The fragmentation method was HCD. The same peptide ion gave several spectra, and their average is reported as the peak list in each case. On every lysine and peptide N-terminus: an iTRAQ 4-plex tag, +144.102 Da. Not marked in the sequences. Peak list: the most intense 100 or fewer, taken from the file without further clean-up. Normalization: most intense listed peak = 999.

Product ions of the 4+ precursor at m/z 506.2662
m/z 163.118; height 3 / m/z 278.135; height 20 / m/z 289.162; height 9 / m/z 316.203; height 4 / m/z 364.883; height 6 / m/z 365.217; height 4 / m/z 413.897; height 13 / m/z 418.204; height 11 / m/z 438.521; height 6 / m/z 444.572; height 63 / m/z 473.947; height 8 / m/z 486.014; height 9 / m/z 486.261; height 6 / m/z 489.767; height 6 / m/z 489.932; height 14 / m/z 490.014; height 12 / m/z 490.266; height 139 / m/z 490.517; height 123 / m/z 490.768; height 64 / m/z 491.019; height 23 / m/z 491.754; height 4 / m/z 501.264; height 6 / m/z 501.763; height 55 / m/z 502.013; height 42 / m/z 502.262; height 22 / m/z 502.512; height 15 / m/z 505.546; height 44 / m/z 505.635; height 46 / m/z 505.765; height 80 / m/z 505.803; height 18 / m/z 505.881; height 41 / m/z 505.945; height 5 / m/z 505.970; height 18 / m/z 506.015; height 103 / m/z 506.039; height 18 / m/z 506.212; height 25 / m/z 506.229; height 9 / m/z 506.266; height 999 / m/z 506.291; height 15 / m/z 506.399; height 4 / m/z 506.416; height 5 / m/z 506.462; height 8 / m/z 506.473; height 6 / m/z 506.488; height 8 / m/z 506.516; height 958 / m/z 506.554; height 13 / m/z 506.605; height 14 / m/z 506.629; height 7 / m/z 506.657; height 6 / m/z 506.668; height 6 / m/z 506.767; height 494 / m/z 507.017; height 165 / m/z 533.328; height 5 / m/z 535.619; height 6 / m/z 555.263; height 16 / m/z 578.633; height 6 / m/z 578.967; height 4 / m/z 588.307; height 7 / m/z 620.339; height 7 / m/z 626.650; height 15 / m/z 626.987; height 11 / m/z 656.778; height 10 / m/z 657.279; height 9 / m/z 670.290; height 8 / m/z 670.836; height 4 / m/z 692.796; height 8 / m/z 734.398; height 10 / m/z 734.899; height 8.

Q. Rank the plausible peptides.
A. {"DVKPHNIM[Oxidation]IDHENR": "confident"}

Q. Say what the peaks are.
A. 289.162 = y2+, 418.204 = y3+, 555.263 = y4+, 278.135 = y4++, 670.290 = y5+, 588.307 = y13+++, 316.203 = b3++, 364.883 = b7+++, 620.339 = b8++, 413.897 = b8+++, 734.398 = b10++, 489.932 = b10+++, 535.619 = b11+++, 578.633 = b12+++, 490.266 = p-CH4SO++++, 501.763 = p-H2O++++, 502.013 = p-NH3++++, 506.266 = p++++, 365.217 = b7+++ isotope, 490.517 = p-CH4SO++++ isotope, 490.768 = p-CH4SO++++ 2nd isotope, 491.019 = p-CH4SO++++ 3rd isotope, 502.262 = p-NH3++++ isotope, 502.512 = p-NH3++++ 2nd isotope, 578.967 = b12+++ isotope, 734.899 = b10++ isotope

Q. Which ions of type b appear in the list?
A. b3, b7, b8, b10, b11 and b12.

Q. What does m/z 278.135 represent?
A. That's y4++ at m/z 278.135, in other words the last 4 residues (HENR), charge 2+.

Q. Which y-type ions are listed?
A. y2, y3, y4, y5 and y13.